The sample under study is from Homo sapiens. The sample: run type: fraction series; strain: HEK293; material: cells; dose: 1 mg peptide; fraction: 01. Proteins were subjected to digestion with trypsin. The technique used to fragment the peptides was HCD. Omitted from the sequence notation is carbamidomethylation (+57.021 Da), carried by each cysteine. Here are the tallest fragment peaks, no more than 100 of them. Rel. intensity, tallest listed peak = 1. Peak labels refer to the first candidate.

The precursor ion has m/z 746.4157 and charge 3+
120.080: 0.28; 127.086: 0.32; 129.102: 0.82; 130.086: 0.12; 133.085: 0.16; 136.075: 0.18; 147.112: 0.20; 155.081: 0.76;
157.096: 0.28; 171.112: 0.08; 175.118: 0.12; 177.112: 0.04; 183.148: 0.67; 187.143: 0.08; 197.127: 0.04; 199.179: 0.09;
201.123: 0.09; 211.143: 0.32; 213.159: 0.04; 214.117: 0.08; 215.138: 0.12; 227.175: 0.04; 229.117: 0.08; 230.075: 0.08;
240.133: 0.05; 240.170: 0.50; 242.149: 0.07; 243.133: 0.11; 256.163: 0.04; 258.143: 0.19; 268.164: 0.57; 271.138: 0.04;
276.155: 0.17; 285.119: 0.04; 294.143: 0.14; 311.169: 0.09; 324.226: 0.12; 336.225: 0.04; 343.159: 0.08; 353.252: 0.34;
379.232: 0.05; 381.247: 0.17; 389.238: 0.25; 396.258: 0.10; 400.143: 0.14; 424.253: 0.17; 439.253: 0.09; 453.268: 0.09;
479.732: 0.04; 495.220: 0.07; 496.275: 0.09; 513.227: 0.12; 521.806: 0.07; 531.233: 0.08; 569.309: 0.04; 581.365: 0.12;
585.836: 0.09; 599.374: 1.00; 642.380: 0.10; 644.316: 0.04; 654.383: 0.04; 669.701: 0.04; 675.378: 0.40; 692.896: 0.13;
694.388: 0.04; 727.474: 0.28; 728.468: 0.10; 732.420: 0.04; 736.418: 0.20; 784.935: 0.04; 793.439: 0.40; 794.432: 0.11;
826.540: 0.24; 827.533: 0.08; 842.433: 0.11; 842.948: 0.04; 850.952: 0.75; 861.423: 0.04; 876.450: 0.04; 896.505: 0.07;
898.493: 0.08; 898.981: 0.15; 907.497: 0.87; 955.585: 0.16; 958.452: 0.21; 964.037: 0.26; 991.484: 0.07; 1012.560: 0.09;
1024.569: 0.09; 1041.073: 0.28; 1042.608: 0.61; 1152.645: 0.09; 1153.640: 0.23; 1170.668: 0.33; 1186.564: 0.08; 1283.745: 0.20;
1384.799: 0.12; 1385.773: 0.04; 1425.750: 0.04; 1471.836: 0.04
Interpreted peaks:
147.112 → y1
276.155 → y2
389.238 → y3
599.374 → y5
727.474 → y6
826.540 → y7
955.585 → y8
1042.608 → y9
521.806 → y9++
1170.668 → y10
585.836 → y10++
1283.745 → y11
642.380 → y11++
1384.799 → y12
692.896 → y12++
1471.836 → y13
736.418 → y13++
793.439 → y14++
850.952 → y15++
907.497 → y16++
964.037 → y17++
1012.560 → y18++
675.378 → y18+++
1041.073 → y19++
694.388 → y19+++
157.096 → b1
214.117 → b2
311.169 → b3
424.253 → b4
130.086 → y1-NH3
258.143 → y2-H2O
581.365 → y5-H2O
1153.640 → y10-NH3
784.935 → y14-NH3++
842.433 → y15-NH3++
898.493 → y16-H2O++
898.981 → y16-NH3++
129.102 → a1
396.258 → a4
127.086 → internal GP-CO
155.081 → internal GP
183.148 → internal PI-CO
187.143 → internal TL-CO
197.127 → internal TL-H2O
199.179 → internal IL-CO
201.123 → internal LD-CO
211.143 → internal PI
215.138 → internal TL
227.175 → internal IL
229.117 → internal LD
230.075 → internal DN
242.149 → internal LQ
243.133 → internal LE
268.164 → internal GPI
324.226 → internal PIL
343.159 → internal LDN
381.247 → internal GPIL
439.253 → internal PILD
453.268 → internal PILE
Match: (+43.01)-IGPILDNSTLQSEVKPILEK
Certainty: very strong
Close rivals: n/a
Elemental formula: C99H169N25O33; Share of listed intensity explained: 78%; Taxon: Homo sapiens; Observed mass: 2236.225 Da; Order not fixed by the main ion series: P16-I17